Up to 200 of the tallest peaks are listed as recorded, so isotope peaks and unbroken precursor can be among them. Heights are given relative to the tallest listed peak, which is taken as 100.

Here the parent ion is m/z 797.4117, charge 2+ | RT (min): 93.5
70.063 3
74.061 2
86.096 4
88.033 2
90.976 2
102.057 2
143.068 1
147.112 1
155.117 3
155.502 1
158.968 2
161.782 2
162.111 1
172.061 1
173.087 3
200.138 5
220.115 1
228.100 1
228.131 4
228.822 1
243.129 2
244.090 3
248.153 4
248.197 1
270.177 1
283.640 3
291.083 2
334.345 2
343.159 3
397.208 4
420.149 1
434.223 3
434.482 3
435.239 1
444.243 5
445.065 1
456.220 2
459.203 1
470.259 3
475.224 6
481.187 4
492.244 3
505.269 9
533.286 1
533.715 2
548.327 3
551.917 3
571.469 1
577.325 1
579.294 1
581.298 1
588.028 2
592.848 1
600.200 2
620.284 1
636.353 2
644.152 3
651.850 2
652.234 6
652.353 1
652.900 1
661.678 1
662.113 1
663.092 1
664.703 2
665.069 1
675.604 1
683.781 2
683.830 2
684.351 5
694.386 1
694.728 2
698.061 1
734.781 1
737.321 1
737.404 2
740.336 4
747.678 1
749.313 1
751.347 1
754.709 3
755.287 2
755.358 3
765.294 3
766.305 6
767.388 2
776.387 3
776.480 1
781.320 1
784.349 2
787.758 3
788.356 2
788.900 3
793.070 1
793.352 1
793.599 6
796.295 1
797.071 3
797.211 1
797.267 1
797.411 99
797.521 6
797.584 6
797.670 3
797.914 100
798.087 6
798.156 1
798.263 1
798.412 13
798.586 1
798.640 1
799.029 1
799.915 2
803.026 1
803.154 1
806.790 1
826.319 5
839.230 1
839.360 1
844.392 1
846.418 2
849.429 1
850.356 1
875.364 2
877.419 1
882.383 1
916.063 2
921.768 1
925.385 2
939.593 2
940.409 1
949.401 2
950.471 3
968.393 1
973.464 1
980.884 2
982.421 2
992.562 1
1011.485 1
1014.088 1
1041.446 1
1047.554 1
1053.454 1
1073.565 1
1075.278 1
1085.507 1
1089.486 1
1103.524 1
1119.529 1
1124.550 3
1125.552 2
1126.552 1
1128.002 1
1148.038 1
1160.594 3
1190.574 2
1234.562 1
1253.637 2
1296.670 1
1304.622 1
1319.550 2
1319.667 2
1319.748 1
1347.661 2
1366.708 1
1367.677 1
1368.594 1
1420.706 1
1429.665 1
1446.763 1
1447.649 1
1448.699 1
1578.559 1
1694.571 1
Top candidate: no reliable match
Observed mass: 1592.809 Da

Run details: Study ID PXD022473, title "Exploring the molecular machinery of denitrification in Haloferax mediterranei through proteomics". Sample: Haloferax mediterranei ATCC 33500. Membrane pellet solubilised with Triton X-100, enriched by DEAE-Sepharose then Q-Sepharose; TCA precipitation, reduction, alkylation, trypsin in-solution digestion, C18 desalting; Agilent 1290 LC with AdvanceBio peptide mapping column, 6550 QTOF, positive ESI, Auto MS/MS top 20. Sample details: strain: R-4 (ATCC 33500); material: membrane fraction (detergent micelles); genotype: wild type; treatment: anaerobic with 50 mM nitrate (denitrifying); time: 6 days anaerobic incubation; medium: 20% salt water with 0.5% yeast extract; extract: Triton X-100 solubilised membrane proteins; method: reversed-phase peptide LC, positive ESI QTOF, Auto MS/MS. Protein digestion was performed with trypsin. These are CID spectra.